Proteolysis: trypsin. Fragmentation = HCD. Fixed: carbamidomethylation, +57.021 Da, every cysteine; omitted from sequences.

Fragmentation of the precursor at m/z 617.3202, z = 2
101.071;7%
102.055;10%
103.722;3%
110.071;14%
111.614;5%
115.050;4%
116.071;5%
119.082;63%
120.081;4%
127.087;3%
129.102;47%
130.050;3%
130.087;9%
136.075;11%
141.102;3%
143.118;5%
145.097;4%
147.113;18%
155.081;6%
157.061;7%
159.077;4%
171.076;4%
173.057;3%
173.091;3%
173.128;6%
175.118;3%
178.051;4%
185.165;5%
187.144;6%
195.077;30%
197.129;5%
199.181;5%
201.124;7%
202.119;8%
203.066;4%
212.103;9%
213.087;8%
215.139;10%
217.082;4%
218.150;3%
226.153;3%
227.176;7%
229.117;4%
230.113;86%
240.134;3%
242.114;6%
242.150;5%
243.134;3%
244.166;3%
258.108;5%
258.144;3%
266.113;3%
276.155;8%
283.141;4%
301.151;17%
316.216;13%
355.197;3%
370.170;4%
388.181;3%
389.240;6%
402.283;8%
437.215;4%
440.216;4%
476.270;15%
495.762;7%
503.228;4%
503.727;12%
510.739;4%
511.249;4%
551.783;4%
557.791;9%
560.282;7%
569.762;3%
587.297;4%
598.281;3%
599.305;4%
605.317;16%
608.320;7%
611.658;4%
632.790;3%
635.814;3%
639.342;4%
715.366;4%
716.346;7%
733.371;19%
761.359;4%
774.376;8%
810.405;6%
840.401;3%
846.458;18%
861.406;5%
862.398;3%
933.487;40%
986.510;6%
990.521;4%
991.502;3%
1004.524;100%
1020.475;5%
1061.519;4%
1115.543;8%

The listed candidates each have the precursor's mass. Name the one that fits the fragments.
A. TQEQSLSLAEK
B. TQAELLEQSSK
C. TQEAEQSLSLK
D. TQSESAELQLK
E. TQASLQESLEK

E.

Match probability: 0.99
Explained peaks:
* 101.071 = immonium Q
* 102.055 = immonium E
* 129.102 = y1-H2O
* 130.087 = y1-NH3
* 147.113 = y1
* 159.077 = int(AS)
* 173.128 = int(SL-CO)
* 201.124 = int(SL)
* 202.119 = a2
* 212.103 = b2-H2O
* 213.087 = b2-NH3
* 215.139 = int(LE-CO)
* 217.082 = int(ES)
* 230.113 = b2
* 242.150 = int(LQ)
* 243.134 = int(LE)
* 258.108 = int(QE)
* 258.144 = y2-H2O
* 276.155 = y2
* 283.141 = b3-H2O
* 301.151 = b3
* 370.170 = b4-H2O
* 388.181 = b4
* 389.240 = y3
* 476.270 = y4
* 557.791 = y10-H2O^2+
* 587.297 = y5-H2O
* 605.317 = y5
* 608.320 = precursor-H2O^2+
* 715.366 = y6-H2O
* 716.346 = y6-NH3
* 733.371 = y6
* 846.458 = y7
* 933.487 = y8
* 986.510 = y9-H2O
* 1004.524 = y9